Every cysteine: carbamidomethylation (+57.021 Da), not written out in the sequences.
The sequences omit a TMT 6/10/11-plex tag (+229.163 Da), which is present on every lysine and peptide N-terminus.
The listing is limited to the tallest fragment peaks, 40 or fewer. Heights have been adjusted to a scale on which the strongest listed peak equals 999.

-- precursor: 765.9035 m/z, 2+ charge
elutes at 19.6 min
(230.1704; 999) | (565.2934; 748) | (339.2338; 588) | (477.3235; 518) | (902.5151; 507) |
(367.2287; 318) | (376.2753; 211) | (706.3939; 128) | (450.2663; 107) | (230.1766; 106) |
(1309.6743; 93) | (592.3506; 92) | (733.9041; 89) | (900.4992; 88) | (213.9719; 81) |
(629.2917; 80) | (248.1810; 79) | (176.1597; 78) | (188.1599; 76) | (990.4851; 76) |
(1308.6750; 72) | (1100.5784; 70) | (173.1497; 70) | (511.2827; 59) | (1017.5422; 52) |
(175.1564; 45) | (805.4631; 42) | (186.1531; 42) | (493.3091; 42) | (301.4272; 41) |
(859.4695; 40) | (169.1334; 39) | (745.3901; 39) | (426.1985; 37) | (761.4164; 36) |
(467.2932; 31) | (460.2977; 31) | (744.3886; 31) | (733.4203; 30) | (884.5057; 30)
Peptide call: HM[Oxidation]DPVNDTK
How sure: firm
Modifications: oxidation on M2
Mass error: +0.7 ppm
Share of listed intensity explained: 80%
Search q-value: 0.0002
Protein match: Rho GTPase-activating protein 39 (Arhgap39, P59281)
Protein's organism: Mus musculus
Order not shown by the fragments: none
Fragment assignments: 230.17 = whole tag, 339.23 = a1, 367.23 = b1, 376.28 = y1, 426.20 = internal DPVN, 450.27 = b2-CH4SO, 460.30 = y2-NH3, 477.32 = y2, 565.29 = b3-CH4SO, 592.35 = y3, 629.29 = b3, 706.39 = y4, 733.90 = prec-CH4SO²⁺, 761.42 = b5-CH4SO, 805.46 = y5, 884.51 = y6-H2O, 902.52 = y6, 990.49 = b7-CH4SO, 1017.54 = y7, 1100.58 = y8-CH4SO

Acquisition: Organism(s): Mus musculus. Conditions of this sample: run type: fraction series; material: hippocampus; time: 12 months of age; extract: RIPA-insoluble fraction (8 M urea, 2% SDS); tmt mix: wild type and N40K transgenic; fraction: 33. Enzymatic digestion was performed using trypsin. The fragmentation method was HCD, and the measurements were made on Q Exactive HF.